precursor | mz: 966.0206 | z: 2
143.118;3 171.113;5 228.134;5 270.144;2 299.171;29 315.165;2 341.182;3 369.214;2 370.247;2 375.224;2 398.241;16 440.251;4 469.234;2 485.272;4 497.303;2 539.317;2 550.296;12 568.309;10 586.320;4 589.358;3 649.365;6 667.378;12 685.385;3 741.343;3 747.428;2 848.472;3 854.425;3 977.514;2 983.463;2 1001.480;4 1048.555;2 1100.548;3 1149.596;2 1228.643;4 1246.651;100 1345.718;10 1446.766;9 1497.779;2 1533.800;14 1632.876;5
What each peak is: 143.118 -> a2, 171.113 -> b2, 228.134 -> internal VQ, 270.144 -> internal PTA, 299.171 -> b3, 315.165 -> internal QVS, 369.214 -> internal VPTA, 370.247 -> a4, 375.224 -> y3, 398.241 -> b4, 485.272 -> b5, 568.309 -> b6-18, 586.320 -> b6, 589.358 -> y5, 667.378 -> b7-18, 685.385 -> b7, 747.428 -> y7, 848.472 -> y8, 977.514 -> y9, 1048.555 -> y10, 1149.596 -> y11, 1228.643 -> y12-18, 1246.651 -> y12, 1345.718 -> y13, 1446.766 -> y14, 1533.800 -> y15, 1632.876 -> y16
Candidates:
- AVQVSTVPTAETSATIEVK, 99%
Mods: none
Calculated mass: 1930.0259 Da
Precursor mass error: +0.4 ppm
Explained intensity: 84%

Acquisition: In terms of species, the sample is from Arabidopsis thaliana. Recorded for this sample: strain: Col-0; material: root; treatment: biotin 150 µM, 1 h; extract: streptavidin pull-down of biotinylated proteins. The sample was digested using trypsin. MS used: Q Exactive HF. Processing: isotope clusters collapsed and converted to charge 1; other peaks left as measured.